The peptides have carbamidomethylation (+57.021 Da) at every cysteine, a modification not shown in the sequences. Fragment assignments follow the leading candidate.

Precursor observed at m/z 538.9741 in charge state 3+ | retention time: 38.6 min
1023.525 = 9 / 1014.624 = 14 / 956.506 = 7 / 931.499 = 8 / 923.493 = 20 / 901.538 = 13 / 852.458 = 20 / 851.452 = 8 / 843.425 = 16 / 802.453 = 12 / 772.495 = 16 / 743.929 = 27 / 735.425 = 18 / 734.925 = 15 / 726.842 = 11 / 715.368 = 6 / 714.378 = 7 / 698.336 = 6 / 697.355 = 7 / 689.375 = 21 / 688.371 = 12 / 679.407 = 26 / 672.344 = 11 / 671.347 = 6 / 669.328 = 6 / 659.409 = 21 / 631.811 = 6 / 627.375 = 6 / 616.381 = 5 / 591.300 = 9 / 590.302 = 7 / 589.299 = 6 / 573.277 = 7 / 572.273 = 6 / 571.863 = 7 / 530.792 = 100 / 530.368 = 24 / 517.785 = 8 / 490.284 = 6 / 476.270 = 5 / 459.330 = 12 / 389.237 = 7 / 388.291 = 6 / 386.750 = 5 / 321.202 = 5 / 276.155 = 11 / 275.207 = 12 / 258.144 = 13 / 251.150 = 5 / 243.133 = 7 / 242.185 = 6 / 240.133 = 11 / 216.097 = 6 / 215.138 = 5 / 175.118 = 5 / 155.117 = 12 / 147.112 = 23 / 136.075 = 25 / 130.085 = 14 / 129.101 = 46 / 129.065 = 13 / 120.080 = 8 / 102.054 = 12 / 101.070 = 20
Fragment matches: {"147.112": "y1", "275.207": "y2", "388.291": "y3", "459.330": "y4", "530.368": "y5", "659.409": "y6", "772.495": "y7", "386.750": "y7^2+", "901.538": "y8", "1014.624": "y9", "571.863": "y10^2+", "679.407": "y12^2+", "743.929": "y13^2+", "129.065": "b2", "714.378": "b7", "843.425": "b8", "956.506": "b9", "129.101": "y1-18", "130.085": "y1-17", "321.202": "y6-18^2+", "627.375": "y11-17^2+", "734.925": "y13-18^2+", "697.355": "b7-17", "101.070": "a2", "102.054": "Imm-E", "735.425": "y13-18^2+ iso1"}
Ranking:
- GAESQKLELEAALKK (0.99)
Modifications: none
Molecular formula: C70H123N19O24
Precursor error: +1.0 ppm
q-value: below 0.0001
From protein: Uncharacterized protein (KIW84_074098, A0A9D4VSV0)
Location: 1230-1244
Taxon: Pisum sativum
Order not shown by the fragments: G1-A2, S4-Q5

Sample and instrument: The biological source of the sample is Lathyrus oleraceus. Sample conditions: material: chloroplast membrane fraction; extract: sucrose gradient membrane fraction, in-gel tryptic digest. The digestion used trypsin. Mass spectrometer: Orbitrap Eclipse.